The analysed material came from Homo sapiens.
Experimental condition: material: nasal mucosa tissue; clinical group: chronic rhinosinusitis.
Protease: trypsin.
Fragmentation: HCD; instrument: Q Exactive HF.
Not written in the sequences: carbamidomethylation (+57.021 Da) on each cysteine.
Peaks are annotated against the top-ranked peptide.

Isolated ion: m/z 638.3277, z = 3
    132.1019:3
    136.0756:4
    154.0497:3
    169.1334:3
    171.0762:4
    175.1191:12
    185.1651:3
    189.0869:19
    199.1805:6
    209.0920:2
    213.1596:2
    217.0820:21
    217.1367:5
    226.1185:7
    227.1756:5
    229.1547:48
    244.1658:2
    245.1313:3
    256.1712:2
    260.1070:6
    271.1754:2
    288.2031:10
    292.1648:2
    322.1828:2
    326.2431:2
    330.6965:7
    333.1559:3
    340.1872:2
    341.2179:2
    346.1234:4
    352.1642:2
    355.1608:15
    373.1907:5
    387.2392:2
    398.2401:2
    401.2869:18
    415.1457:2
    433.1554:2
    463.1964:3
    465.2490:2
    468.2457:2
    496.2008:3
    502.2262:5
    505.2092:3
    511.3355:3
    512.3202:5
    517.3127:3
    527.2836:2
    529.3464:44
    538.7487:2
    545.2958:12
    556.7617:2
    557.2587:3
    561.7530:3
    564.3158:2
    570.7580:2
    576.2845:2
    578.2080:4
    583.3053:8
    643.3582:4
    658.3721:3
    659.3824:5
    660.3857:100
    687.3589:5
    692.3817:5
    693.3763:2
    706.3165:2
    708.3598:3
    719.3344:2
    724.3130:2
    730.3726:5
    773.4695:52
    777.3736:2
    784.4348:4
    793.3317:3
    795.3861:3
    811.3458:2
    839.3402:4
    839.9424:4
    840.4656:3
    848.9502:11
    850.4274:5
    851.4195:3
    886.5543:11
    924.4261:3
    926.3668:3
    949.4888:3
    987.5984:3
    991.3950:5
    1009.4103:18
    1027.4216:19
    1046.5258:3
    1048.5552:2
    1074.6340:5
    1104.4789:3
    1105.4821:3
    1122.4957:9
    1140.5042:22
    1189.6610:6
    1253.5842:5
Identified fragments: 660.3857 = y5, 773.4695 = y6, 529.3464 = y4, 1140.5042 = b10, 217.0820 = b2, 189.0869 = a2, 1027.4216 = b9, 401.2869 = y3, 1009.4103 = b9-H2O, 175.1191 = y1, 886.5543 = y7, 848.9502 = y14^2, 288.2031 = y2, 1122.4957 = b10-H2O, 330.6965 = y5^2, 1189.6610 = y10, 199.1805 = LI-CO internal, 260.1070 = MQ internal, 373.1907 = IMQ internal, 512.3202 = y4-NH3, 1253.5842 = b11, 227.1756 = LI internal, 659.3824 = y11^2, 1074.6340 = y9, 217.1367 = IM-CO internal, 136.0756 = immonium Y, 578.2080 = b5-H2O, 346.1234 = b3, 784.4348 = y13^2, 839.9424 = y14-H2O^2, 839.3402 = b7, 643.3582 = y5-NH3, 926.3668 = b8, 987.5984 = y8, 561.7530 = b10-H2O^2, 511.3355 = y4-H2O, 245.1313 = IM internal, 505.2092 = b9-H2O^2, 271.1754 = y2-NH3, 322.1828 = y5-NH3^2, 433.1554 = b4, 387.2392 = y6^2, 415.1457 = b4-H2O, 292.1648 = YK internal, 724.3130 = b6, 811.3458 = a7, 570.7580 = b10^2
First choice: SEESYKDSTLIMQLLR
Estimated confidence: confident
Other possibilities: nothing close
Precursor error: +0.0 ppm | Intensity explained: 68% | Cleavages seen: 14 of 15 | Neutral mass: 1911.961 Da | Residues the ladder does not order: S1-E2